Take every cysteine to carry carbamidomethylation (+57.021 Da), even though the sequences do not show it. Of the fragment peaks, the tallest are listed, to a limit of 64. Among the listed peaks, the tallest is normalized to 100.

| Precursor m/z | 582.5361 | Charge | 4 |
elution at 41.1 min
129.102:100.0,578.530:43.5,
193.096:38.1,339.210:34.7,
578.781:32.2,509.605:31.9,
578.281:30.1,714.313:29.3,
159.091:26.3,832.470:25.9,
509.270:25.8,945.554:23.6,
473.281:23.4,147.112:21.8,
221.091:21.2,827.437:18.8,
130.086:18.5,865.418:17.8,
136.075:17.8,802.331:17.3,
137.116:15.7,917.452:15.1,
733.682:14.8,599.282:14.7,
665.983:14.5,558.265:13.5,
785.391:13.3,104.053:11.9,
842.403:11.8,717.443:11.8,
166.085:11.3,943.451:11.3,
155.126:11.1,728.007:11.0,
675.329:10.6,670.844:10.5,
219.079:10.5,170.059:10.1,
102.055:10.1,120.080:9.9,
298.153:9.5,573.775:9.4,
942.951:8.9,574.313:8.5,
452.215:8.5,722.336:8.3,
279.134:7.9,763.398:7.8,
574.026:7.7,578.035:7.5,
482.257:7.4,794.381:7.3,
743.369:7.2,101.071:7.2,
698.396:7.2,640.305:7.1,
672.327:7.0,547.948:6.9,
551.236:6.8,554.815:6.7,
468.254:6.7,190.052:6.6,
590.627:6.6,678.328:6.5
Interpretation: KWQDEDGKKQLEKDFSSMK
Posterior probability: 0.99
Other contenders: none close
PTMs: none
Formula: C101H159N27O34S
Precursor mass error: -4.7 ppm
Bonds covered: 10 of 18
Protein match: Large ribosomal subunit protein uL3 (RPL3, P39023)
Protein positions: 136-154
Observed mass: 2326.115 Da
Peak assignments: 101.071 = Q immonium | 102.055 = E immonium | 104.053 = M immonium | 120.080 = F immonium | 129.102 = y1-H2O | 130.086 = y1-NH3 | 147.112 = y1 | 159.091 = W immonium | 298.153 = b2-NH3 | 452.215 = y4 | 509.270 = y13 3+ | 509.605 = y13 3+ iso1 | 558.265 = b4 | 578.035 = parent-H2O 4+ | 578.281 = parent-NH3 4+ | 578.530 = parent-NH3 4+ iso1 | 578.781 = parent-NH3 4+ iso2 | 590.627 = y15 3+ | 599.282 = y5 | 670.844 = y11 2+ | 714.313 = y6 | 733.682 = y18 3+ | 743.369 = b12 2+ | 763.398 = y13 2+ | 802.331 = b6 | 842.403 = y7 | 942.951 = y16 2+ | 943.451 = y16 2+ iso1

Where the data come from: Species sampled: Homo sapiens. Experimental condition: extract: whole proteome; method: triplex SILAC (light/medium/heavy), basic reversed-phase fractionation, Q Exactive; silac mix: light lenalidomide 1 uM, medium lenalidomide 10 uM, heavy DMSO; fraction: 21. Protease for the digest: trypsin. Method used for fragmentation: HCD.